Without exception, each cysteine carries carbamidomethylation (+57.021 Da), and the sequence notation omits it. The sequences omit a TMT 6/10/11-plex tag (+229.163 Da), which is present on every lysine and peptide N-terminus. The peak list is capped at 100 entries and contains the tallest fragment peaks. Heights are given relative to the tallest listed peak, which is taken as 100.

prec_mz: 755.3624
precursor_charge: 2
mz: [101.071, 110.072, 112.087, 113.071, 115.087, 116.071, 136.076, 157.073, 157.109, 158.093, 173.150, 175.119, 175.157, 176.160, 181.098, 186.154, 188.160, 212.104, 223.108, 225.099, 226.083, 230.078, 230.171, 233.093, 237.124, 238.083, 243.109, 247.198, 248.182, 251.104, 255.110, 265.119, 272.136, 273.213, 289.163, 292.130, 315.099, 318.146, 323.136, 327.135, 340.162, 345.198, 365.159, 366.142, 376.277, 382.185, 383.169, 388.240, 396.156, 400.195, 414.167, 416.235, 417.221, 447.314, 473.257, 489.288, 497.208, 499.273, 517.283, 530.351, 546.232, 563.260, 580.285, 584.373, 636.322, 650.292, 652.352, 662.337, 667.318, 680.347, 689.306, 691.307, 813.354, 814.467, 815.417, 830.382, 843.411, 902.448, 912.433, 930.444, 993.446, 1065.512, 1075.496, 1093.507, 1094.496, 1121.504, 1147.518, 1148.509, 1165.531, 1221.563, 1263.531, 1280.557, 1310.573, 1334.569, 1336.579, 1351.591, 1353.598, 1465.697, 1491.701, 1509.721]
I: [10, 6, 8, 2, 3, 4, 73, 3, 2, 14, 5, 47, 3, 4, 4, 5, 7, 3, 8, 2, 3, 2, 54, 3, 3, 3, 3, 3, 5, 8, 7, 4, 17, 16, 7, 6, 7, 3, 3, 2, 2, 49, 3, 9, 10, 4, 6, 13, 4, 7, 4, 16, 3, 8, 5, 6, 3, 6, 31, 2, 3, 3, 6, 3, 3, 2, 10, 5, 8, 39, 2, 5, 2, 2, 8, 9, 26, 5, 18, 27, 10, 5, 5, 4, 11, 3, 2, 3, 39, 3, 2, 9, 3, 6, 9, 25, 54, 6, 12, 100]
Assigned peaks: 1509.721 [precursor], 136.076 [Y immonium], 230.171 [cleaved tag], 345.198 [b1], 175.119 [y1], 680.347 [b4], 1165.531 [y9], 517.283 [b3], 930.444 [b6], 843.411 [b5], 912.433 [b6-H2O], 272.136 [y2-NH3], 416.235 [b2], 158.093 [y1-NH3], 388.240 [a2], 1094.496 [y8], 993.446 [y7], 101.071 [Q immonium], 652.352 [a4], 830.382 [y6], 223.108 [internal YS-CO], 112.087 [R-NH3 immonium], 815.417 [a5], 251.104 [internal YS], 667.318 [y5], 400.195 [y3-NH3], 289.163 [y2], 489.288 [a3], 580.285 [y4], 499.273 [b3-H2O], 292.130 [internal YQ], 662.337 [b4-H2O], 1075.496 [b7-H2O], 1065.512 [a7], 902.448 [a6], 396.156 [internal YYS-H2O], 1093.507 [b7], 414.167 [internal YYS], 265.119 [internal TY], 417.221 [y3], 243.109 [internal QN], 1148.509 [y9-NH3], 1221.563 [b8], 563.260 [y4-NH3], 237.124 [internal TY-CO], 233.093 [internal YS-H2O], 157.109 [y1-H2O], 327.135 [internal YY], 813.354 [y6-NH3], 1147.518 [y9-H2O], 650.292 [y5-NH3]
Best hit: DATYYSYQNR (very high)
Chemical formula: C64[13C]4H97N16[15N]O22; Bonds covered: 9 of 9; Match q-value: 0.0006; Organism: Homo sapiens

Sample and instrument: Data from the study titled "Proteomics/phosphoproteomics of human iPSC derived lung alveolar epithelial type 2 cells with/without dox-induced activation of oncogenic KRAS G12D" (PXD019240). Derived from Homo sapiens. Conditions of this sample: strain: iPSC line with NKX2-1 GFP and SFTPC tdTomato reporters; material: iPSC-derived alveolar epithelial type 2 cells; genotype: doxycycline-inducible KRAS G12D in AAVS1; extract: whole proteome; tmt mix: doxycycline vs vehicle. Enzyme: trypsin. Mass spectrometer: Q Exactive HF-X. Processing: isotope clusters collapsed and converted to charge 1; other peaks left as measured.